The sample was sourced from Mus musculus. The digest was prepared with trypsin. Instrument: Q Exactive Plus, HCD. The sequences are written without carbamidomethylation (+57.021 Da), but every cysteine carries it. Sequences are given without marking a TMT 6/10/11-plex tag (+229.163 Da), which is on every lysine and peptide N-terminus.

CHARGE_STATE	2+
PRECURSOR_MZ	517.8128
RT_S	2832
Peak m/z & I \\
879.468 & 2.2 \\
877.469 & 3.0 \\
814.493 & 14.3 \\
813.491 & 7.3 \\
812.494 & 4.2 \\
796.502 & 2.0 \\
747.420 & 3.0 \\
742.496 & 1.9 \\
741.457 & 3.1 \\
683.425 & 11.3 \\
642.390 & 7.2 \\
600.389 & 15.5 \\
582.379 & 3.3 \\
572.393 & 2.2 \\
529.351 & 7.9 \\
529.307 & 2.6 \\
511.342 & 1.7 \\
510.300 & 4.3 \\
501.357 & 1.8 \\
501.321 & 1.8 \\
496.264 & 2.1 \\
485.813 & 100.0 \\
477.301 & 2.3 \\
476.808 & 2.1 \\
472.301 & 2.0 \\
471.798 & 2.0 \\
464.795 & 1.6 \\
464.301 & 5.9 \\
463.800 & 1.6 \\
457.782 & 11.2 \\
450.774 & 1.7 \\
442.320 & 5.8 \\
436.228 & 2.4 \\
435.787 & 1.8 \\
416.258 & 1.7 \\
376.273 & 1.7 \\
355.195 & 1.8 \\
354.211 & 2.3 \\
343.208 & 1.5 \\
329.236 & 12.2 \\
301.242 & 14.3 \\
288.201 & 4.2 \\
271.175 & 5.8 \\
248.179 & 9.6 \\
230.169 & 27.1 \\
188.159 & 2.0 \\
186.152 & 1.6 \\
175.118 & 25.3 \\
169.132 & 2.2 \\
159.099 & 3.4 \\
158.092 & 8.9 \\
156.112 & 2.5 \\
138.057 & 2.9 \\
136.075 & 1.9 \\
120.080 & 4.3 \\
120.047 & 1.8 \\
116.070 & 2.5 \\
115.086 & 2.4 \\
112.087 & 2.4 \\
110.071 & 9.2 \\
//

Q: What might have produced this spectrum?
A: VLSAM[Oxidation]IR (near certain)

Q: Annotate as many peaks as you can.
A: 175.118 = y(1), 288.201 = y(2), 329.236 = b(1), 442.320 = b(2), 529.351 = b(3), 600.389 = b(4), 747.420 = b(5), 158.092 = y(1)-17, 271.175 = y(2)-17, 529.307 = y(5)-64, 642.390 = y(6)-64, 511.342 = b(3)-18, 582.379 = b(4)-18, 683.425 = b(5)-64, 301.242 = a(1), 501.357 = a(3), 572.393 = a(4), 485.813 = parent-64^2, 112.087 = imm R-17, 230.169 = intact tag